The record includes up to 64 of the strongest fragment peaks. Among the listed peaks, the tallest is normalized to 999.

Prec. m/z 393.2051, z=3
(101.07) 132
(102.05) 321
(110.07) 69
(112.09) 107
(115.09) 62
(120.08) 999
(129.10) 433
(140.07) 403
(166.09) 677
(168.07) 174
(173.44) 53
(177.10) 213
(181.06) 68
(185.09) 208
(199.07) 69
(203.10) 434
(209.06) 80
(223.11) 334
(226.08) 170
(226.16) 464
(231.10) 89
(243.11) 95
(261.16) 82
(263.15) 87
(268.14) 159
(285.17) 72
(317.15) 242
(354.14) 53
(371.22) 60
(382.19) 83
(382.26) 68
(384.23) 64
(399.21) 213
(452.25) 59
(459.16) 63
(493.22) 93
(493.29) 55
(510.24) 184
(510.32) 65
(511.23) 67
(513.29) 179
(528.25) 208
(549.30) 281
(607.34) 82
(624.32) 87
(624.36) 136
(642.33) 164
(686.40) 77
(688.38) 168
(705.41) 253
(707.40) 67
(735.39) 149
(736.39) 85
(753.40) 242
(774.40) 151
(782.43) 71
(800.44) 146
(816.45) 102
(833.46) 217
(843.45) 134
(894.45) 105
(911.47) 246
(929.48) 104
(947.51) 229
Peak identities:
166.09  y1+
223.11  y2+
452.25  y4+
549.30  y5+
705.41  y6+
833.46  y7+
947.51  y8+
231.10  b2+
688.38  y6-NH3+
816.45  y7-NH3+
203.10  a2+
317.15  a3+
382.26  internal RPK
384.23  internal PKTG
399.21  internal NQR
510.32  internal QRPK
528.25  internal ENQR
101.07  imm Q
102.05  imm E
112.09  imm R-NH3
120.08  imm F
Best candidate: TENQRPKTGF (99%)
Molecular formula: C50H80N16O17
Mass error: +4.0 ppm
Explained intensity: 47%
Backbone bonds with an ion: 7 of 9
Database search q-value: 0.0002
Protein match: WD repeat and HMG-box DNA-binding protein 1 (WDHD1, O75717)
Residues: 1013-1022
Organism: Homo sapiens
Observed mass: 1176.593 Da
Order taken from the database: T1-E2, K7-T8

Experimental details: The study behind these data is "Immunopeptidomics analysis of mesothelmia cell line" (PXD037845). This one is from Homo sapiens. Prep note: protease digestion skipped. Instrument for these spectra: Orbitrap Fusion.